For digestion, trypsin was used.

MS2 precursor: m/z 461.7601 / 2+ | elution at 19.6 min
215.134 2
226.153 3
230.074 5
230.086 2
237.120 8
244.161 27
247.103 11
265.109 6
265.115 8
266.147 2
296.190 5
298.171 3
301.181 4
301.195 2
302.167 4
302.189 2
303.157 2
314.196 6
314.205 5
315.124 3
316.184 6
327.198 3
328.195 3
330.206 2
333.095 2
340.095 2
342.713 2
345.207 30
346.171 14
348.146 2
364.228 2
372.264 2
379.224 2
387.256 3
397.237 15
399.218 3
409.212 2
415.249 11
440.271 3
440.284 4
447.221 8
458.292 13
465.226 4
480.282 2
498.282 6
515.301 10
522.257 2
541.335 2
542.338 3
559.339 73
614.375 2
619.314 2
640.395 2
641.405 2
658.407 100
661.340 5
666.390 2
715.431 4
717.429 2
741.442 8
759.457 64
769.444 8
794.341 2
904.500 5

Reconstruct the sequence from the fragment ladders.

The precursor's neutral mass is 921.506 Da, given m/z 461.7601 and charge 2+.

y series, read from the C-terminus, beginning at water plus a proton (19.018):
y2 244.161: +225.143 = a gap, perhaps K + P
y3 345.207: +101.046 = T
y4 458.292: +113.085 = L/I
y5 559.339: +101.047 = T
y6 658.407: +99.068 = V
y7 759.457: +101.050 = T
Last y ion to whole peptide (MH+): 163.06 = Y

b ions in order from the N-terminus, measured from a proton (1.007):
b2 265.115: +264.108 = a gap, perhaps T + Y
b4 465.226: +200.111 = a gap, perhaps L/I + S, or T + V

These steps get as far as YTVTLT[225.143 Da], leaving the gaps open. Any L could be I.

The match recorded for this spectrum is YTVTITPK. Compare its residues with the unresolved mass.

PK accounts for the 225.143 gap (calc. 225.148).
The peptide's calculated mass is 921.517 Da.

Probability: 99%
Peak annotations: 215.134 internal TI | 226.153 y2-18 | 237.120 a2 | 244.161 y2 | 247.103 b2-18 | 265.115 b2 | 298.171 internal TIT-18 | 302.167 internal TVT | 314.205 internal VTI | 316.184 internal TIT | 327.198 y3-18 | 345.207 y3 | 346.171 b3-18 | 415.249 internal TVTI | 440.284 y4-18 | 447.221 b4-18 | 458.292 y4 | 465.226 b4 | 541.335 y5-18 | 559.339 y5 | 640.395 y6-18 | 658.407 y6 | 661.340 b6-18 | 741.442 y7-18 | 759.457 y7